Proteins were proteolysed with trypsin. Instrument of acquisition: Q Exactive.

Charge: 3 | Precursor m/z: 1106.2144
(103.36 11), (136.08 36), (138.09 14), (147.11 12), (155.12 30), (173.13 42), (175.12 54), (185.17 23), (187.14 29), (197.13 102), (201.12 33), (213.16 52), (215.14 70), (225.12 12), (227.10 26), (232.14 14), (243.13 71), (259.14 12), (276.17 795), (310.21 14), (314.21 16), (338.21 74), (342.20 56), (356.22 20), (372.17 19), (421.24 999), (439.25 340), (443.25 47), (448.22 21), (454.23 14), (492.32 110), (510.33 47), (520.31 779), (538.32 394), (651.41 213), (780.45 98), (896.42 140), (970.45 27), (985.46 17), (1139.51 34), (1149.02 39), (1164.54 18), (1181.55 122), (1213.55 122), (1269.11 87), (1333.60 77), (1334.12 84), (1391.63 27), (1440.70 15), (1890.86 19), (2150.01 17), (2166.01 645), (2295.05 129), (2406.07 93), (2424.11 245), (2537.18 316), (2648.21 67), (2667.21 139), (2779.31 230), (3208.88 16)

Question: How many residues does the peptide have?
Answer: Residue count: 29.

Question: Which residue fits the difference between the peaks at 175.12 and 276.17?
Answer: Peak-to-peak difference 101.05; matches threonine (T), residue mass 101.05.

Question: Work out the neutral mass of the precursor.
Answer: 3315.621 Da, from (m/z − 1.00728) × 3.

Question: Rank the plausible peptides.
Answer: (-17.03)-QLLTVLEIEEPELNTIMADVADEYRGDTR
Confidence: firm, 99%

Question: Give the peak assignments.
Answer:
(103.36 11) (unknown), (136.08 36) (immonium Y), (138.09 14) (unknown), (147.11 12) (unknown), (155.12 30) (unknown), (173.13 42) (TV-CO internal), (175.12 54) (y1), (185.17 23) (VL-CO internal), (187.14 29) (LT-CO internal), (197.13 102) (a2), (201.12 33) (TV internal), (213.16 52) (VL internal), (215.14 70) (LT internal), (225.12 12) (b2), (227.10 26) (EP internal), (232.14 14) (unknown), (243.13 71) (LE internal), (259.14 12) (y2-NH3), (276.17 795) (y2), (310.21 14) (a3), (314.21 16) (LTV internal), (338.21 74) (b3), (342.20 56) (VLE internal), (356.22 20) (LEI internal), (372.17 19) (EIE internal), (421.24 999) (b4-H2O), (439.25 340) (b4), (443.25 47) (TVLE internal), (448.22 21) (y4), (454.23 14) (PELN internal), (492.32 110) (unknown), (510.33 47) (a5), (520.31 779) (b5-H2O), (538.32 394) (b5), (651.41 213) (b6), (780.45 98) (b7), (896.42 140) (y7), (970.45 27) (unknown), (985.46 17) (unknown), (1139.51 34) (y20-NH3++), (1149.02 39) (unknown), (1164.54 18) (unknown), (1181.55 122) (y10), (1213.55 122) (unknown), (1269.11 87) (unknown), (1333.60 77) (unknown), (1334.12 84) (unknown), (1391.63 27) (unknown), (1440.70 15) (unknown), (1890.86 19) (unknown), (2150.01 17) (unknown), (2166.01 645) (y19), (2295.05 129) (y20), (2406.07 93) (y21-H2O), (2424.11 245) (y21), (2537.18 316) (y22), (2648.21 67) (y23-H2O), (2667.21 139) (unknown), (2779.31 230) (y24), (3208.88 16) (unknown)

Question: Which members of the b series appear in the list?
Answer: b2, b3, b4, b5, b6 and b7.

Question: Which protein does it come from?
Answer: Segregation and condensation protein B (scpB, P35155), residues 28 to 56.

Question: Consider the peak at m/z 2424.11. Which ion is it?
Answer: The peak at m/z 2424.11 is the ion y21, which here means the last 21 residues (EEPELNTIMADVADEYRGDTR), charge 1+.

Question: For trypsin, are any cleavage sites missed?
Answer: Total missed: 1 (after R25).